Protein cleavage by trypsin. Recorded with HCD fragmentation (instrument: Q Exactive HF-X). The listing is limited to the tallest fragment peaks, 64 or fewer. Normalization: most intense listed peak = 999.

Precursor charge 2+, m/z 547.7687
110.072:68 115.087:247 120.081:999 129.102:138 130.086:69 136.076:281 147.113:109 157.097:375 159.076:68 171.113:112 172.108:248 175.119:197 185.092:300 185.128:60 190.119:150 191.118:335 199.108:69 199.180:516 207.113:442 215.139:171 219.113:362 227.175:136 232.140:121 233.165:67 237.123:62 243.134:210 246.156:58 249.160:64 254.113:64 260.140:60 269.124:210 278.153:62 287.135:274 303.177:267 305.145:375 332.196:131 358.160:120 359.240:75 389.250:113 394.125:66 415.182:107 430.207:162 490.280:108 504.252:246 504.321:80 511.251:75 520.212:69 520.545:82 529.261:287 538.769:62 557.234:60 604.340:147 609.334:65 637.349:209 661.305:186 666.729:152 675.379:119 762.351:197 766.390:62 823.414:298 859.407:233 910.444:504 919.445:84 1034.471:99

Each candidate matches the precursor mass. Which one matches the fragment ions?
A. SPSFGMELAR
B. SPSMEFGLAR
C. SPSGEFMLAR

Candidate C.

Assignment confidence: near certain, 99%
Matched peaks:
| m/z | ion |
|---|---|
| 175.12 | y1 |
| 246.16 | y2 |
| 359.24 | y3 |
| 490.28 | y4 |
| 637.35 | y5 |
| 766.39 | y6 |
| 823.41 | y7 |
| 910.44 | y8 |
| 504.25 | y9(2+) |
| 185.09 | b2 |
| 254.11 | b3-H2O |
| 157.10 | a2 |
| 120.08 | immonium F |